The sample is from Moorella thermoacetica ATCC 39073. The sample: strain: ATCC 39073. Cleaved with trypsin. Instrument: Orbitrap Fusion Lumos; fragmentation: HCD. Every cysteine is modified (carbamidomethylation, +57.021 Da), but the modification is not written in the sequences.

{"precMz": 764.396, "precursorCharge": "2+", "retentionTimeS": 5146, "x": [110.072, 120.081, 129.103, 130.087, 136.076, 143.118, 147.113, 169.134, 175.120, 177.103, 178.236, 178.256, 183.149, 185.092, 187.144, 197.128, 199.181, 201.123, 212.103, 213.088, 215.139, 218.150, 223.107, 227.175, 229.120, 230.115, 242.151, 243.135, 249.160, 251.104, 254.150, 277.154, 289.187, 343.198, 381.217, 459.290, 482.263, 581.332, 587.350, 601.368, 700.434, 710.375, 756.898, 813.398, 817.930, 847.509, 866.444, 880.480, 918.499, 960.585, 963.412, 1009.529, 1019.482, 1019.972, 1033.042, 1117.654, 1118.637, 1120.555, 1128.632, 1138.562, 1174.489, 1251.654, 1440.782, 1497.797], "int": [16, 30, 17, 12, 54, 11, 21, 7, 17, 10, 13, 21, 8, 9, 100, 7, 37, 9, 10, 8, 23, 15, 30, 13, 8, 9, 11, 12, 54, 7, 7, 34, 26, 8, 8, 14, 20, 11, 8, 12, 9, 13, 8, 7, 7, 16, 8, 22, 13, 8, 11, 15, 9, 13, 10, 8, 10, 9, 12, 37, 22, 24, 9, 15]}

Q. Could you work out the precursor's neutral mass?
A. Neutral mass = 2 × (m/z − 1.00728) = 1526.777 Da.

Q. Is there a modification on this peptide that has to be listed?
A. No reportable modification.

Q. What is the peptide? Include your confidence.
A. YLIEEGIEVTSFK
ID confidence: 90%

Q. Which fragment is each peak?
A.
  147.11 y1
  381.22 y3
  482.26 y4
  581.33 y5
  710.38 y6
  880.48 y8
  1009.53 y9
  1138.56 y10
  1251.65 y11
  277.15 b2
  129.10 y1-H2O
  130.09 y1-NH3
  1120.56 y10-H2O
  249.16 a2
  120.08 Imm-F
  136.08 Imm-Y
Further peaks fit a co-eluting peptide: IISVGWHGPQSPLTTDELLAR, 3+, precursor 764.08. Ions: y1 175.12, b2 227.18, y5 601.37, y8 918.50, y10 1128.63, y13 1440.78, y14 1497.80